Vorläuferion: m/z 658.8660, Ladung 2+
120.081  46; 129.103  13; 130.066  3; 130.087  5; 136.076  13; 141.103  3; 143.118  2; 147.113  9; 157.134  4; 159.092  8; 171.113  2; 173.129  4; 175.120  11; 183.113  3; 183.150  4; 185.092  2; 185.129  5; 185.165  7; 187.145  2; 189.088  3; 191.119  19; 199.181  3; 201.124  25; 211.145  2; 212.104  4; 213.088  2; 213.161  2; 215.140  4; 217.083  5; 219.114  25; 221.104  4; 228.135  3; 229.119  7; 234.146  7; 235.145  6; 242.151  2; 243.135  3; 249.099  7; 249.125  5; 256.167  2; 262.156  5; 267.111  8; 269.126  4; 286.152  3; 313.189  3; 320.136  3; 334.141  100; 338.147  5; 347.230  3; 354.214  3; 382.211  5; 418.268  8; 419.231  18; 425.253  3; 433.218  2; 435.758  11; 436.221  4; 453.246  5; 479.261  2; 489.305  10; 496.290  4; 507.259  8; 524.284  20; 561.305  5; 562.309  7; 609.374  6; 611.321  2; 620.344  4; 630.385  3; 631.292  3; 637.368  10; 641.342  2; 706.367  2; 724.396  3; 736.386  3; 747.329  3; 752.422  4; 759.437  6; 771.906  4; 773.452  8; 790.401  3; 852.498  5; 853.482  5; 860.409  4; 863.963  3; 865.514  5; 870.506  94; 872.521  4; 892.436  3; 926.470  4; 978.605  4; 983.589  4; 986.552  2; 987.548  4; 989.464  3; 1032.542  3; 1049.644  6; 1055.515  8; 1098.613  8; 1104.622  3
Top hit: FADIPNGLAAISK
Confidence in the match: 90%
Modified residues: none
Chemical formula: C60H97N15O18
Monoisotopic mass: 1315.7136 Da
Precursor error: +2.9 ppm
Share of listed intensity explained: 63%
Neutral mass: 1315.717 Da
Stretches of unproven order: F1-A2, N6-L8
Peak annotations:
immonium F 120.081
y1-H2O 129.103
y1-NH3 130.087
int. GL-CO 143.118
y1 147.113
int. LA-CO 157.134
int. GL 171.113
int. IS-CO 173.129
int. IS-H2O 183.113
int. IP-CO 183.150
int. LA 185.129
a2 191.119
int. IS 201.124
int. IP 211.145
int. PN 212.104
b2 219.114
int. DI 229.119
y2 234.146
int. GLA 242.151
int. LAA 256.167
int. PNG 269.126
int. GLAA 313.189
b3 334.141
y3 347.230
int. IPNG 382.211
y4 418.268
y9²⁺ 435.758
int. PNGLA 453.246
y5 489.305
int. PNGLAA 524.284
y8 773.452
y9-H2O 852.498
y9-NH3 853.482
y9 870.506
y10 983.589
y11 1098.613

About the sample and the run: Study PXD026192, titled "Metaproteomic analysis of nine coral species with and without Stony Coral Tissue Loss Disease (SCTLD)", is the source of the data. Digestion of the proteins employed trypsin. For these measurements the instrument was Orbitrap Fusion Lumos.